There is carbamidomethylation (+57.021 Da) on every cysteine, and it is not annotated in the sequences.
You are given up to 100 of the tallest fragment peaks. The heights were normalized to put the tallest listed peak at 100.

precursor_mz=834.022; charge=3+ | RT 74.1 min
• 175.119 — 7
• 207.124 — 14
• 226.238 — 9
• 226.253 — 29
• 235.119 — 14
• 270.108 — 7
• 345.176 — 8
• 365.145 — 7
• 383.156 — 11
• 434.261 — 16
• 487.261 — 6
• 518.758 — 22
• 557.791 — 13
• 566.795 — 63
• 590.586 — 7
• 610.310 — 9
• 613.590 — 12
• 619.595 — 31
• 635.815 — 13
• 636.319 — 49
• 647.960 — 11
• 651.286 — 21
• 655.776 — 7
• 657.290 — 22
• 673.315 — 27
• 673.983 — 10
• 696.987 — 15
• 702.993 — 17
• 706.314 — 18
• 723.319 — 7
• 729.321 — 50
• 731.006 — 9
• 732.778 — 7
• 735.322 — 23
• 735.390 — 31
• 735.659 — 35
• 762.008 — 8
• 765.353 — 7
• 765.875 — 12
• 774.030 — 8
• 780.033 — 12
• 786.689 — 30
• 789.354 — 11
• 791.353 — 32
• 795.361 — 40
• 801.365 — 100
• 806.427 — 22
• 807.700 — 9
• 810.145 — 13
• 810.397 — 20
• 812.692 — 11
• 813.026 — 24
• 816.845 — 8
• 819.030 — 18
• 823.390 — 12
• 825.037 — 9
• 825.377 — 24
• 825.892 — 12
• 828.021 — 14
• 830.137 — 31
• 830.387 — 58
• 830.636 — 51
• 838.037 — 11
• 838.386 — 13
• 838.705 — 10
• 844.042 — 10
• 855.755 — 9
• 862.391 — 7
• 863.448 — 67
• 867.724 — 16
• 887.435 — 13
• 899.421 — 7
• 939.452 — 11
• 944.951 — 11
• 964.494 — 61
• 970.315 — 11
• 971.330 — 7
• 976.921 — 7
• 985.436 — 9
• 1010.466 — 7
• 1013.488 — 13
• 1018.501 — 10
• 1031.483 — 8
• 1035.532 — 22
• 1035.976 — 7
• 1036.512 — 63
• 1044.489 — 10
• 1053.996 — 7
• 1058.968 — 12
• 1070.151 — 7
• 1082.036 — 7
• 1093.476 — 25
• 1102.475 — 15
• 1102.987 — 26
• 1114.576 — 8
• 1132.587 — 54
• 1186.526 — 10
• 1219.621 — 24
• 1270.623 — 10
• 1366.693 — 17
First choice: [Gln->pyro-Glu]-QT[Phospho]TSMDKDM[Oxidation]IPHPTSGSTLSMR
Confidence: toss-up
Not ruled out: [Gln->pyro-Glu]-QTTS[Phospho]MDKDM[Oxidation]IPHPTSGSTLSMR - long shot; [Gln->pyro-Glu]-QTT[Phospho]SMDKDM[Oxidation]IPHPTSGSTLSMR - long shot
Source protein: Monosaccharide-sensing protein 1 (MSSP1, Q96290) | Position in protein: 382-403 | Measured neutral mass: 2499.044 Da
Peak labels for the leading candidate: y1 175.119, b4-H3PO4 383.156, y10^2+ 518.758, y12^2+ 635.815, y19^3+ 702.993, b12^2+ 732.778, y14^2+ 765.875, precursor-H3PO4^3+ 801.365, precursor-CH4SO^3+ 812.692, precursor-CH4SO^3+ 13C 813.026, y15^2+ 823.390, precursor-H2O^3+ 828.021, y16^2+ 887.435, y9 939.452, y17^2+ 944.951, b8 970.315, y18^2+ 1010.466, y10-H2O 1018.501, y10 1036.512, y19^2+ 1053.996, y12 1270.623, y13-NH3 1366.693

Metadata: Taxonomy: Arabidopsis thaliana. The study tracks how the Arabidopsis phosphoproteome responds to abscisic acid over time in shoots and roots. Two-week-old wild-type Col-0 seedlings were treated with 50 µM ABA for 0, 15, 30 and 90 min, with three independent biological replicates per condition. The proteins underwent trypsin digestion. MS instrument: Q Exactive | fragmentation: HCD.